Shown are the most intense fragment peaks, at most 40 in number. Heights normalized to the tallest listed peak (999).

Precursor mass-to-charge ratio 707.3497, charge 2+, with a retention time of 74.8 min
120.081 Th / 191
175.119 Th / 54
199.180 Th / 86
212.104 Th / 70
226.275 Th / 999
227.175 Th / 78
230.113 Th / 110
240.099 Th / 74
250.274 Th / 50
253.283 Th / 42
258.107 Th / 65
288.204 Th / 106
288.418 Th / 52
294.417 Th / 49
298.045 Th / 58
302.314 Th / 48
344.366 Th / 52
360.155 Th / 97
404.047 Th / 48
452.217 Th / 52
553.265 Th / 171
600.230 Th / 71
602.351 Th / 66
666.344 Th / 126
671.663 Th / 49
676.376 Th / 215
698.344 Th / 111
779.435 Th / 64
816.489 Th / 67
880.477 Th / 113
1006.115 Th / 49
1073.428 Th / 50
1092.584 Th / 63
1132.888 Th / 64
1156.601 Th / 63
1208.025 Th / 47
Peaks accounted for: y4 (452.217); y5 (553.265); y6 (666.344); y7 (779.435); y8 (880.477); y10 (1156.601); b2 (258.107); y6-CH4SO (602.351); b2-H2O (240.099); a2 (230.113); precursor-H2O++ (698.344); immonium F (120.081)
Best candidate: QEFETLLTAM[+15.9949]SK
Probability correct: 0.99
Runners-up: nothing close
Chemical formula: C61H100N14O22S
Matched intensity: 32%
Bond coverage: 6 of 11

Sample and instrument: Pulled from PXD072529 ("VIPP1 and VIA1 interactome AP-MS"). Species in the dataset: Synechocystis sp. PCC 6803 and Chlamydomonas reinhardtii. Enzyme used for proteolysis: trypsin. The fragmentation method was HCD.